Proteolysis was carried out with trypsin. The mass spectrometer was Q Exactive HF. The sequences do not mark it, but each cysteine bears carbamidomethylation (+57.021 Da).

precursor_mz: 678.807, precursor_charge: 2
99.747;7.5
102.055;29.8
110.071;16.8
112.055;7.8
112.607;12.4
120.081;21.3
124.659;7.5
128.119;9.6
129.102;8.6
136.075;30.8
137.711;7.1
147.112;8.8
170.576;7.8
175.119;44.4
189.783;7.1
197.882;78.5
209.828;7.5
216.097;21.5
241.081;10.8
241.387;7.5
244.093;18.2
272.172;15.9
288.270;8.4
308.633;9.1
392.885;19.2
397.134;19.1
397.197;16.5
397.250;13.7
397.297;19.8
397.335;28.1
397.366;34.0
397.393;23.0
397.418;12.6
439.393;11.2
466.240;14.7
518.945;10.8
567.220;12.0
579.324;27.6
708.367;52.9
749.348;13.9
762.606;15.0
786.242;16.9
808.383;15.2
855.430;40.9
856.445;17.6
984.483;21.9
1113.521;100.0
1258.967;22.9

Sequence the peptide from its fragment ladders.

The precursor, m/z 678.807 with charge state 2+, has neutral mass 1355.599 Da.

Reading the y ions from the C-terminus, with water plus a proton (19.018) as the start:
y1 175.119: +156.101 = R
y3 466.240: +291.121 = a gap that may be Q + Y (this step gives no order)
y4 579.324: +113.084 = L/I
y5 708.367: +129.043 = E
y6 855.430: +147.063 = F
y7 984.483: +129.053 = E
y8 1113.521: +129.038 = E
Subtracting the last y ion from MH+: 243.09 = a gap that may be D + Q, or E + N, or G + W (this step gives no order)

Together the steps give <gap 243.09>EEFEL<gap 291.121>R, with each open stretch written as its mass. Mass does not tell L from I, so L stands for either.

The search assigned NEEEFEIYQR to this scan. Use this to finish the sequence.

NE accounts for the 243.09 gap (calc. 243.086).
YQ accounts for the 291.121 gap (calc. 291.122).
Its calculated mass is 1355.599 Da, and the precursor gives 1355.599.

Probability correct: 99%
Annotation:
175.12 y1
466.24 y3
579.32 y4
708.37 y5
855.43 y6
984.48 y7
1113.52 y8
244.09 b2
216.10 a2
102.06 E immonium
120.08 F immonium
136.08 Y immonium